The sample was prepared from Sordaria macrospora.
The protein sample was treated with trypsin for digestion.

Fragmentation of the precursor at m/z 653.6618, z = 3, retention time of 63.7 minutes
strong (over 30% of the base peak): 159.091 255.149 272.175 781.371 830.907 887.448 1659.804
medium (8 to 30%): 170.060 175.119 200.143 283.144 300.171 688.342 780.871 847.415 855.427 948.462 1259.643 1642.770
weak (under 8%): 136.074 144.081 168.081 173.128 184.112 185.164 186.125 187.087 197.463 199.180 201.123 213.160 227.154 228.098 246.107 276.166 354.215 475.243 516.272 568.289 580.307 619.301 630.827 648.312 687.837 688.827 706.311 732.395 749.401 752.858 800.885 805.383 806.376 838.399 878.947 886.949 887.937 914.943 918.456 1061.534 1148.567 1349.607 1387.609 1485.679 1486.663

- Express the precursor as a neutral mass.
  Neutral mass = 3 × (m/z − 1.00728) = 1957.964 Da.

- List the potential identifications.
  WLVGEDTFRPPWYHR (0.99)

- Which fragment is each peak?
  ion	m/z
y1	175.119
y3	475.243
y6	855.427
y9	1259.643
y10 2+	687.837
y12 2+	780.871
y13	1659.804
y14 2+	886.949
b2	300.171
y6-NH3	838.399
y13-NH3	1642.770
a2	272.175
int LV-CO	185.164
int LV	213.160
imm Y	136.074
imm W	159.091

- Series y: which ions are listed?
  y1, y3, y6, y9, y10, y12, y13 and y14.

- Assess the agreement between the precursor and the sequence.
  Error +2.5 ppm vs. calculated m/z 653.6602.

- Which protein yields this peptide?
  homogentisate 1,2-dioxygenase (SMACR_00712, A0A8S8ZWT7), residues 338 to 352.